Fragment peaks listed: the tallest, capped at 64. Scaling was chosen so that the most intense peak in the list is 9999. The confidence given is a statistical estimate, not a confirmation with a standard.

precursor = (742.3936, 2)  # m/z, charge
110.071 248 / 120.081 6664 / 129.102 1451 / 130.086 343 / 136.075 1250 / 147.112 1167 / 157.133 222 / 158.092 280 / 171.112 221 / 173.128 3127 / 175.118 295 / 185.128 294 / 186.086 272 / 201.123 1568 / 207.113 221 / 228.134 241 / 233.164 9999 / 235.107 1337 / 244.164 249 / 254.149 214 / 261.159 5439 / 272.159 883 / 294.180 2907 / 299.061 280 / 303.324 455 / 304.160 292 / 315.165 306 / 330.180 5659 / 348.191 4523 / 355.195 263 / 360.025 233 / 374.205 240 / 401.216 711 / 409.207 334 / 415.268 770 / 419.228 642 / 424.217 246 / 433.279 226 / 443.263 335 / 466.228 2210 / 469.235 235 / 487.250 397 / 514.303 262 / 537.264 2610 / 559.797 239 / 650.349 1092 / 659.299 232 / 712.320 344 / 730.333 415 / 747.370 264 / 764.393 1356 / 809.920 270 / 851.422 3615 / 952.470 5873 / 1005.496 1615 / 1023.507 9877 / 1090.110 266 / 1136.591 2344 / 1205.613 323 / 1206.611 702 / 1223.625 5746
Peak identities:
* 147.112 = y1
* 294.180 = y2
* 409.207 = y3
* 466.228 = y4
* 537.264 = y5
* 650.349 = y6
* 764.393 = y7
* 851.422 = y8
* 952.470 = y9
* 1023.507 = y10
* 1136.591 = y11
* 1223.625 = y12
* 261.159 = b2
* 348.191 = b3
* 129.102 = y1-H2O
* 130.086 = y1-NH3
* 747.370 = y7-NH3
* 1005.496 = y10-H2O
* 559.797 = y11-H2O 2+
* 1205.613 = y12-H2O
* 330.180 = b3-H2O
* 443.263 = b4-H2O
* 514.303 = b5-H2O
* 233.164 = a2
* 157.133 = internal-IA-CO
* 173.128 = internal-SI-CO
* 185.128 = internal-IA
* 201.123 = internal-SI
* 207.113 = internal-FS-CO
* 228.134 = internal-NL
* 235.107 = internal-FS
* 254.149 = internal-SIA-H2O
* 272.159 = internal-SIA
* 315.165 = internal-SNL
* 419.228 = internal-FSIA
* 120.081 = F immonium
ID: LFSIATSNLAGDFK
Match confidence: 0.99
Mods: none; Elemental formula: C68H106N16O21; Error: +0.5 ppm; Share of listed intensity explained: 90%; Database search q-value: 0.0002; Residues the ladder does not order: L1-F2

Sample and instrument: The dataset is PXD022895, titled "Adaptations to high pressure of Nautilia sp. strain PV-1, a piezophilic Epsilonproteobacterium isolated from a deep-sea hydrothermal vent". organism=Nautilia sp. PV-1. Digested with trypsin. For these measurements the instrument was Q Exactive HF.